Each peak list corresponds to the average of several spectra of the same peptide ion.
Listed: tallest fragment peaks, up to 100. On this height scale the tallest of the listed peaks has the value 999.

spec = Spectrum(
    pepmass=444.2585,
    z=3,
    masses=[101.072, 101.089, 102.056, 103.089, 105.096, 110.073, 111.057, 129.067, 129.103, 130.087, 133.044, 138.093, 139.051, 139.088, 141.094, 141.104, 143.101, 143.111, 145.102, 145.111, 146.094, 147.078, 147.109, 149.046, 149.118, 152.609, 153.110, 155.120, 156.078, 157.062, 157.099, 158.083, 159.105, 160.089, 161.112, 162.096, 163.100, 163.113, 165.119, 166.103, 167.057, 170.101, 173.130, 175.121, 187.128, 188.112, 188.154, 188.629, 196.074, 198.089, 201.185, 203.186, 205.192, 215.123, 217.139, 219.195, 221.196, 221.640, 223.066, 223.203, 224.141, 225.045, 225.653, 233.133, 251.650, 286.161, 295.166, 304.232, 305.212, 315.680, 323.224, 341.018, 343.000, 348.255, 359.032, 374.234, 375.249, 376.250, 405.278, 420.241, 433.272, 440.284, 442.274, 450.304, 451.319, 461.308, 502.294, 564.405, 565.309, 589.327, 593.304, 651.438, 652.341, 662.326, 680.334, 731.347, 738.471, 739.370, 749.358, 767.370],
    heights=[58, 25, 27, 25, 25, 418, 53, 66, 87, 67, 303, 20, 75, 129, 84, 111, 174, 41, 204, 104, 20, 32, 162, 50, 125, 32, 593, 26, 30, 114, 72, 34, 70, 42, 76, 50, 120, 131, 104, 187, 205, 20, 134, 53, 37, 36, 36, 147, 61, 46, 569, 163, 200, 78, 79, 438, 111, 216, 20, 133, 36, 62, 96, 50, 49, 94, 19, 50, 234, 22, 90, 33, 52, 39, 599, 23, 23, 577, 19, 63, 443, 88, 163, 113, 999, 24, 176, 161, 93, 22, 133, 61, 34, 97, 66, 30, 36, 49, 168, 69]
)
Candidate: (itraq8)-AGC(cam)SSIK(itraq8)
Posterior probability: 99%
Chemical formula: C42[13C]14H99N15[15N]2O17S
Calculated monoisotopic mass: 1329.7536 Da
Explained intensity: 29%
Backbone bonds with an ion: 6 of 6
Protein: Uracil phosphoribosyltransferase (upp, P0A8F0)
Protein positions: 149-155
Organism: Escherichia coli
Peak assignments: [(451.319, "y1"), (564.405, "y2"), (651.438, "y3"), (738.471, "y4"), (376.250, "b1"), (433.272, "b2"), (593.304, "b3"), (680.334, "b4"), (767.370, "b5"), (662.326, "b4-H2O"), (749.358, "b5-H2O"), (348.255, "a1"), (405.278, "a2"), (565.309, "a3"), (652.341, "a4"), (739.370, "a5"), (133.044, "imm(C(cam))"), (305.212, "whole tag")]

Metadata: The sample derives from Escherichia coli. Fragmentation used: HCD.